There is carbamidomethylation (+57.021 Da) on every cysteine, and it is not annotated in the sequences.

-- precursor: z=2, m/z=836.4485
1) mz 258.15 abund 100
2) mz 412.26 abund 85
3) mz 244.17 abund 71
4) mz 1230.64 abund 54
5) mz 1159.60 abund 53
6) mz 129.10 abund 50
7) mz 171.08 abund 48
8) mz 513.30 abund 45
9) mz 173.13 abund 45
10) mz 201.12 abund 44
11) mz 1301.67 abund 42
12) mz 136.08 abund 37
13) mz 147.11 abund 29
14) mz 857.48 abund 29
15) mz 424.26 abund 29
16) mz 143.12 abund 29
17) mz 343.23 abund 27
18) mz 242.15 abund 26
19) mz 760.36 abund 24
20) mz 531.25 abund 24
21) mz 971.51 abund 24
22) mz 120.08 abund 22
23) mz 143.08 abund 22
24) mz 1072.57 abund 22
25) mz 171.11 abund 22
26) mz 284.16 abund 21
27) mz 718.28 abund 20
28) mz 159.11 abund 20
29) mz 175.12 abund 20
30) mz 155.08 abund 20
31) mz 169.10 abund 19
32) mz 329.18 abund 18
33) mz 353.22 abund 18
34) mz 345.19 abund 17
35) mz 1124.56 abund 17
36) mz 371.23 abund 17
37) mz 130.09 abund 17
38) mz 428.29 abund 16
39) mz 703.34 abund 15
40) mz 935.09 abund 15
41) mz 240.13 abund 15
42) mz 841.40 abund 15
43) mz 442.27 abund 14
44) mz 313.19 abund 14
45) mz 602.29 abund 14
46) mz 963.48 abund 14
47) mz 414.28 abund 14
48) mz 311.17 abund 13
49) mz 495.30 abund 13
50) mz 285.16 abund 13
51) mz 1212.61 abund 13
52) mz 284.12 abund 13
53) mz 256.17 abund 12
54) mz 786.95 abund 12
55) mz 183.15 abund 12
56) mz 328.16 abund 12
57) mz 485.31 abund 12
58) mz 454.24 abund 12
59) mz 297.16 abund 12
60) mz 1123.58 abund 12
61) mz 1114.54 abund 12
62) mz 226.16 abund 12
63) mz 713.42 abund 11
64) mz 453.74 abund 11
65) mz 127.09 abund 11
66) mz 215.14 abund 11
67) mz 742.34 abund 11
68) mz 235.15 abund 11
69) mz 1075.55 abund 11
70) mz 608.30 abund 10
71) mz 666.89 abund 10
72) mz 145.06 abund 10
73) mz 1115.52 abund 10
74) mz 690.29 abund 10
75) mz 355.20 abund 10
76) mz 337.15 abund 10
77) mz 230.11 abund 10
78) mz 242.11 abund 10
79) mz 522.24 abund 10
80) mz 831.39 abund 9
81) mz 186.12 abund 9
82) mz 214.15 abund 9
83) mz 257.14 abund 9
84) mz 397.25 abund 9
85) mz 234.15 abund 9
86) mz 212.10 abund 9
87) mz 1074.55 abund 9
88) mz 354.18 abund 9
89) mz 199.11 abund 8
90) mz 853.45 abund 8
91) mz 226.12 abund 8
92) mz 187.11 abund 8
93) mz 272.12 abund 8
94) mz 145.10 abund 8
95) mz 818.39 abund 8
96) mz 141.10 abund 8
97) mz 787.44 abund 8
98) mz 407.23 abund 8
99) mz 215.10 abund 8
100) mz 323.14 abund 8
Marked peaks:
147.11 → y1
244.17 → y2
412.26 → y4
713.42 → y7
857.48 → y9
971.51 → y10
1072.57 → y11
1230.64 → y13
1301.67 → y14
201.12 → b2
258.15 → b3
371.23 → b4
442.27 → b5
513.30 → b6
1159.60 → b13
129.10 → y1-H2O
130.09 → y1-NH3
226.16 → y2-H2O
240.13 → b3-H2O
353.22 → b4-H2O
424.26 → b5-H2O
495.30 → b6-H2O
173.13 → a2
343.23 → a4
485.31 → a6
141.10 → internal PA-CO
143.08 → internal AA
143.12 → internal LG-CO
145.06 → internal GS
169.10 → internal PA
171.11 → internal LG
199.11 → internal TP
212.10 → internal AAS-H2O
215.14 → internal IT
230.11 → internal AAS
242.15 → internal GLA
256.17 → internal LAA
313.19 → internal GLAA
Candidate: SLGLAASTNGSSITPAPK - near certain
Modified residues: none | Molecular formula: C71H122N20O26 | Monoisotopic mass: 1670.8839 Da | Error: -0.9 ppm | Explained intensity: 56% | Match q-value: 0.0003 | Organism: Homo sapiens | Precursor neutral mass: 1670.882 Da | Peptide ends: one end was not made by the enzyme | Order not shown by the fragments: S1-L2, G10-S11, S12-I13, P15-A16

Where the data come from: Digestion: trypsin. Spectra were recorded on Q Exactive HF using HCD fragmentation.